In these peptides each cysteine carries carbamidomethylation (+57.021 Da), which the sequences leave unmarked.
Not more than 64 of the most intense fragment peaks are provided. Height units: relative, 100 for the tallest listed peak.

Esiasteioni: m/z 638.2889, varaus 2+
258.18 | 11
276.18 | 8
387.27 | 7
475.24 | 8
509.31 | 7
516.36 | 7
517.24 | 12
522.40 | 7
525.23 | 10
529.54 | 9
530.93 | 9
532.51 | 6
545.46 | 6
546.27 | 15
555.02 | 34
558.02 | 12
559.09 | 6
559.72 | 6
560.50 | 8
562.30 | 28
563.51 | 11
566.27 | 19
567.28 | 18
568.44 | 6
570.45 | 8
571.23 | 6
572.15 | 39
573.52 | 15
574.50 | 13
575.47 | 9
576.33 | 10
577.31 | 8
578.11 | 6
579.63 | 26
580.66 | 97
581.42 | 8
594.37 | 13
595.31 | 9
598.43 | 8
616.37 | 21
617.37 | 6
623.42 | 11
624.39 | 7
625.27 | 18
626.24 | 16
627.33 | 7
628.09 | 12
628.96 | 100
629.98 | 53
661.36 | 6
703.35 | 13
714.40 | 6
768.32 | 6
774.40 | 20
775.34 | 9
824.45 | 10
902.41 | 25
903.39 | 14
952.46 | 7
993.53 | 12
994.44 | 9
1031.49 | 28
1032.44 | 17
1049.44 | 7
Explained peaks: {"y2 +EK": 276.18, "y4 +AQ": 475.24, "y5 +S": 562.30, "y6 +V": 661.36, "y7 +Y": 824.45, "y8 +Q": 952.46, "y9++ +R": 555.02, "b5": 714.40, "y2-H2O": 258.18, "y3-NH3": 387.27, "b4-H3PO4": 517.24, "b5-H3PO4": 616.37, "b6-H3PO4": 703.35, "b7-H3PO4": 774.40, "b8-H3PO4": 902.41, "b9-H3PO4": 1031.49, "b9-H3PO4++": 516.36, "precursor-H2O++": 628.96, "b5-H3PO4 M+1": 617.37, "b7-H3PO4 M+1": 775.34, "b8-H3PO4 M+1": 903.39, "b9-H3PO4 M+1": 1032.44}
Best match: S(ph)RQYVSAQEK
Probability: 0.99
Modified residues: phosphorylation on S1 | Chemical formula: C50H83N16O21P | Calculated mass: 1274.5656 Da | Precursor error: -1.9 ppm | Matched intensity: 40% | Species: Mus musculus | Precursor neutral mass: 1274.563 Da | Order not fixed by the main ion series: A7-Q8, E9-K10

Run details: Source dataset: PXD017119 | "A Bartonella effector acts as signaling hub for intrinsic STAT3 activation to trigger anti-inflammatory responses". The sample under study is from Mus musculus. Sample conditions: strain: JAWS II; extract: TiO2 phosphopeptide enrichment. MS instrument: LTQ Orbitrap Elite. MS2 resolution: low (0.5 m/z tolerance).